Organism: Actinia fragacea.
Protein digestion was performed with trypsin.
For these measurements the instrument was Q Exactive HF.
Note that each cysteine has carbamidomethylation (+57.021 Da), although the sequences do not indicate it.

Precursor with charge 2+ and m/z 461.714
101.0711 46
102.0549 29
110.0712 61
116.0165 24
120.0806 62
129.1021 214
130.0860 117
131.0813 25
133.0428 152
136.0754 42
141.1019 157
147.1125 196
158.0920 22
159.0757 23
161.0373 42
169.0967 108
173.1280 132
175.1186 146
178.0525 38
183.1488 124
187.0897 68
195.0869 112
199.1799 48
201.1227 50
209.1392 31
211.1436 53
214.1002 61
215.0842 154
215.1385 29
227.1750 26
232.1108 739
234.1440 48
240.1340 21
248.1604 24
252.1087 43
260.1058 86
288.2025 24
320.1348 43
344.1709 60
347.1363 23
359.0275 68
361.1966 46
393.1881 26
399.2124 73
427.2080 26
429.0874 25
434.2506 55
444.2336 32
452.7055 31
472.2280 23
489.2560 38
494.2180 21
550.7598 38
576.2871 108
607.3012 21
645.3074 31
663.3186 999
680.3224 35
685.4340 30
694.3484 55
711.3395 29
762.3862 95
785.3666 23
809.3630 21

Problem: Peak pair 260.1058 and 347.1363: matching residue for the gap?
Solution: The step is 87.0305; serine (S) has residue mass 87.0320 and matches it.

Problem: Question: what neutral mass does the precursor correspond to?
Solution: With 1.00728 as the proton mass, (m/z − 1.00728) × 2 = 921.413 Da.

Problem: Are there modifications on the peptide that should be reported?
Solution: No, none.

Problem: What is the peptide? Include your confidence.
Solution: CVSSQWR
Confidence: secure

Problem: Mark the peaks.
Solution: 663.32 = y5, 232.11 = a2, 133.04 = a1, 175.12 = y1, 576.29 = y4, 762.39 = y6, 260.11 = b2, 344.17 = y2-NH3, 361.20 = y2, 101.07 = imm(Q), 489.26 = y3, 452.71 = p-H2O 2+, 645.31 = y5-H2O, 472.23 = y3-NH3, 347.14 = b3, 158.09 = y1-NH3

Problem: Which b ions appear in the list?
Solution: b2 and b3.